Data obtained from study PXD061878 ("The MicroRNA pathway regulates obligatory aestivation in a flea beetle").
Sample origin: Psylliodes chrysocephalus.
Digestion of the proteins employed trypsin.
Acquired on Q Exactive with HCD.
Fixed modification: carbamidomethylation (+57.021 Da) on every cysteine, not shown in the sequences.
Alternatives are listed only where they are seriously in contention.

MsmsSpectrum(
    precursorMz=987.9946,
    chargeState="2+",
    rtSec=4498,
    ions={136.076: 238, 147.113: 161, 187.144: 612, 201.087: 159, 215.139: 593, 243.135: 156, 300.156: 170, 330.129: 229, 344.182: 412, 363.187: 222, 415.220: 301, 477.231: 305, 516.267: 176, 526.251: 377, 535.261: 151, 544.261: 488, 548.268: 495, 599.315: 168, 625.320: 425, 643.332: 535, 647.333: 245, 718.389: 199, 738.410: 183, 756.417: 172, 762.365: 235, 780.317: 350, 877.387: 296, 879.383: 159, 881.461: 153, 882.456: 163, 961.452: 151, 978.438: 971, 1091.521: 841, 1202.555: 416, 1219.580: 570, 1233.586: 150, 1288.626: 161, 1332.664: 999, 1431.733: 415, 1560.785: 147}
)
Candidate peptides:
#1 TLEAEVLQLTDDVANSEK	confident
Mass error: -2.4 ppm; Matched intensity: 85%; Bond coverage: 15 of 17; From protein: Myosin heavy chain, non-muscle (PSYICH_LOCUS2261, A0A9P0CKH4); Taxon: Psylliodes chrysocephalus; Measured neutral mass: 1973.975 Da; Order not shown by the fragments: T1-L2, S16-E17
Matched peaks:
147.113	y1
363.187	y3
477.231	y4
548.268	y5
647.333	y6
762.365	y7
877.387	y8
978.438	y9
1091.521	y10
1219.580	y11
1332.664	y12
1431.733	y13
1560.785	y14
215.139	b2
344.182	b3
415.220	b4
544.261	b5
643.332	b6
756.417	b7
1202.555	y11-NH3
526.251	b5-H2O
625.320	b6-H2O
738.410	b7-H2O
187.144	a2
516.267	a5
201.087	int(EA)
243.135	int(LE)
300.156	int(AEV)
330.129	int(EAE)